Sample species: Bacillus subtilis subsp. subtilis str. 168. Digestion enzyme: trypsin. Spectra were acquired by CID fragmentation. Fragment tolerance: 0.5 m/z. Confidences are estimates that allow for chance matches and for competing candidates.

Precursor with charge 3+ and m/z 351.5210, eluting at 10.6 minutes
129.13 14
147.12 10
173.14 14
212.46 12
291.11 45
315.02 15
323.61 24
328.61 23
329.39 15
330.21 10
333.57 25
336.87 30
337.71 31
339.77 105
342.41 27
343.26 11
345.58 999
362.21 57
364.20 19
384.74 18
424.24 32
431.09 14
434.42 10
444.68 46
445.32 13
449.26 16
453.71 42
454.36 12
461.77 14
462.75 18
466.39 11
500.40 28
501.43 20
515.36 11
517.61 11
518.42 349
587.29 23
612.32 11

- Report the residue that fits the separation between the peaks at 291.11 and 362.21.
  Delta = 71.10; match: alanine (A) (residue mass 71.04).

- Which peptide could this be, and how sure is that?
  QGVRYSAGSK
Certainty: 0.99

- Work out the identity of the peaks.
  y3 291.11
precursor-H2O^3 345.58
y4 362.21
b4-NH3 424.24
b9-H2O^2 444.68
b5-NH3 587.29

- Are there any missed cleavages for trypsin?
  n = 1; after R4.

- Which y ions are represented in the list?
  y3 and y4.

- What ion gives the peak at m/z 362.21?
  You are looking at y4 at m/z 362.21, which corresponds to the last 4 residues (AGSK), charge 1+.

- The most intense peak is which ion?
  The peak at m/z 345.58 belongs to precursor-H2O^3, i.e. the whole peptide after loss of water.